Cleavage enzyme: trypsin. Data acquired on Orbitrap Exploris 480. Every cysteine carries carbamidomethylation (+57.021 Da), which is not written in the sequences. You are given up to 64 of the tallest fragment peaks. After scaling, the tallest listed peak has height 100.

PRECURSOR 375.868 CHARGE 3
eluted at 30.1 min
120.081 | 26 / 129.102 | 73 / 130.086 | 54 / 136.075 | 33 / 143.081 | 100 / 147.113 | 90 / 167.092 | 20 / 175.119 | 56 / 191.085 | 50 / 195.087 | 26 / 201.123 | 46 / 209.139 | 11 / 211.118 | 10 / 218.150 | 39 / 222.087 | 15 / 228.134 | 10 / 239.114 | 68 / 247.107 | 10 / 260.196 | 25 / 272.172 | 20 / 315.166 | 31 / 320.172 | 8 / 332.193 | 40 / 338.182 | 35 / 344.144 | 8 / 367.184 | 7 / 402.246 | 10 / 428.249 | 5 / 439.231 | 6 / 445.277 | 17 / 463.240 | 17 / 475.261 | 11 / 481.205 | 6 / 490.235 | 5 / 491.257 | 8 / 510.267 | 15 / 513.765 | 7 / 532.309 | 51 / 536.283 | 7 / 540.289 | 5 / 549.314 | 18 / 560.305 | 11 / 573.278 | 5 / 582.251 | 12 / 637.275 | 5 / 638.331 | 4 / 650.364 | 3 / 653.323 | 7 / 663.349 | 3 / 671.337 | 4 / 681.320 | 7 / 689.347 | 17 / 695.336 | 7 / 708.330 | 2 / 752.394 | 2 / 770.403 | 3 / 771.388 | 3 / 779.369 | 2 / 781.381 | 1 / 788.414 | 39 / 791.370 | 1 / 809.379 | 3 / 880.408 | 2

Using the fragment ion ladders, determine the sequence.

From precursor m/z 375.868 and charge 3+, the neutral mass comes to 1124.582 Da.

We read the y series from the C-terminus, starting from water plus a proton (19.018):
y1 147.113: +128.095 = K
y2 218.150: +71.037 = A
y3 332.193: +114.043 = N
y4 445.277: +113.084 = L/I
y5 560.305: +115.028 = D
y6 689.347: +129.042 = E
y7 788.414: +99.067 = V
Going from the last y ion to the whole peptide (MH+): 337.18 = an open gap

Reading the b ions from the N-terminus, with a proton (1.007) as the start:
b2 201.123: +200.116 = a mass that would fit L/I + S, or T + V
b3 338.182: +137.059 = H
b? 681.320: +343.138 = an open gap

Sequence with mass gaps: {200.116}HVEDLNAK. L = Leu or Ile.

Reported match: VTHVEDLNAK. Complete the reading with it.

VT accounts for the 200.116 gap (calc. 200.116).
Total: 1124.583 Da calculated, 1124.582 Da from the precursor.

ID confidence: 99%
Annotation: y1 147.113; y1-H2O 129.102; y1-NH3 130.086; b2 201.123; y3 332.193; y2 218.150; y7 788.414; b3 338.182; y3-NH3 315.166; y4 445.277; y8 2+ 463.240; y6 689.347; y5 560.305; b3-H2O 320.172; internal VED 344.144; y9 2+ 513.765; b6 681.320; a6 653.323; internal HVED 481.205; y4-NH3 428.249; y6-H2O 671.337; y7-NH3 771.388; y7-H2O 770.403